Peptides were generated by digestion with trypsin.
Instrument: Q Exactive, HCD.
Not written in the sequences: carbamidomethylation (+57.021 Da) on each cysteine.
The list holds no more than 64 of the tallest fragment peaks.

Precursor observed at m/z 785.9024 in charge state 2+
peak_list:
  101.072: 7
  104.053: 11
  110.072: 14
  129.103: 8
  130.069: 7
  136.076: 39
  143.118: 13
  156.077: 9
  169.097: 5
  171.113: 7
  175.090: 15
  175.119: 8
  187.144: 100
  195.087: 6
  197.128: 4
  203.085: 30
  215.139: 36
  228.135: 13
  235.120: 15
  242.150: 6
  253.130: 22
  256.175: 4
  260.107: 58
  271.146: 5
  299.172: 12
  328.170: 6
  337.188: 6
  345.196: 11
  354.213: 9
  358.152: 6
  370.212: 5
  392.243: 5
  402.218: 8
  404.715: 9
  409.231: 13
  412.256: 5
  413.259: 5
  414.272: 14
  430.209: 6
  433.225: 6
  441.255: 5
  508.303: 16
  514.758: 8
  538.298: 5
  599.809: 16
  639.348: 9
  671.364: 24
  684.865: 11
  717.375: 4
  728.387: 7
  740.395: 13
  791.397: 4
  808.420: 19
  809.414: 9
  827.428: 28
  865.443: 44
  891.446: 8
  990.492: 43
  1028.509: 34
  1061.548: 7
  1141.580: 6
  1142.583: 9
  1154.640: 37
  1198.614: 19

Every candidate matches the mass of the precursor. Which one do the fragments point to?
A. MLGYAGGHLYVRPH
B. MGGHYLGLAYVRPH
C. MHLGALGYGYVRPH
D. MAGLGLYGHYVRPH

Best fit: D
Matching the b and y ions to the spectrum gives 5 for A, 5 for B, 8 for C and 16 for D.

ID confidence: 99%
Matched peaks:
- 104.053: imm M
- 110.072: imm H
- 136.076: imm Y
- 143.118: int GL-CO
- 156.077: y1
- 171.113: int GL
- 175.090: a2
- 195.087: int GH
- 203.085: b2
- 228.135: int GLG
- 235.120: y2-H2O
- 242.150: int AGL
- 253.130: y2
- 256.175: int VR
- 260.107: b3
- 299.172: int AGLG
- 358.152: int YGH
- 402.218: a5
- 409.231: y3
- 430.209: b5
- 433.225: y7^2
- 508.303: y4
- 514.758: y8^2
- 599.809: y10^2
- 671.364: y5
- 684.865: y12^2
- 791.397: y6-NH3
- 808.420: y6
- 865.443: y7
- 1028.509: y8
- 1198.614: y10